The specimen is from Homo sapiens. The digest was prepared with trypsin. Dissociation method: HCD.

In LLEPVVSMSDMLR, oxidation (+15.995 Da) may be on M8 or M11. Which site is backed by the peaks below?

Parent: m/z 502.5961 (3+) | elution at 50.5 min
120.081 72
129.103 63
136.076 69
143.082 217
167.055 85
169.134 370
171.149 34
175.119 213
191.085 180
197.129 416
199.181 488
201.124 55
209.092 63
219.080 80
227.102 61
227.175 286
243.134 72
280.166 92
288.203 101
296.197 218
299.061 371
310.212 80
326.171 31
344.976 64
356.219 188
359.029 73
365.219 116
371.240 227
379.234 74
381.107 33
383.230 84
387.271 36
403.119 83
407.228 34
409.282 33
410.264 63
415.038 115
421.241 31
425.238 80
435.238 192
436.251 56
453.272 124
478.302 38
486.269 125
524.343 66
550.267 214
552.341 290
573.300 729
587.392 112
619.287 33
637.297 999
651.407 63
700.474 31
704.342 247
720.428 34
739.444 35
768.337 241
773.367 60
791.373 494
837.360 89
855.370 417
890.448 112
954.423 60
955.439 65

With the modification at M11, the peptide reads LLEPVVSMSDM[Oxidation]LR. Fits M11, not M8: y3 at 435.238, y4 at 550.267 and y5 at 637.297.

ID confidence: secure, 99%
Fragment annotation:
175.119,y1
288.203,y2
435.238,y3
550.267,y4
637.297,y5
768.337,y6
855.370,y7
227.175,b2
356.219,b3
453.272,b4
552.341,b5
651.407,b6
371.240,y3-CH4SO
486.269,y4-CH4SO
573.300,y5-CH4SO
619.287,y5-H2O
704.342,y6-CH4SO
791.373,y7-CH4SO
837.360,y7-H2O
720.428,b7-H2O
199.181,a2
524.343,a5
169.134,internal PV-CO
191.085,internal SM-CO
197.129,internal PV
209.092,internal EP-H2O
219.080,internal SM
227.102,internal EP
243.134,internal LE
296.197,internal PVV
326.171,internal EPV
383.230,internal PVVS
425.238,internal EPVV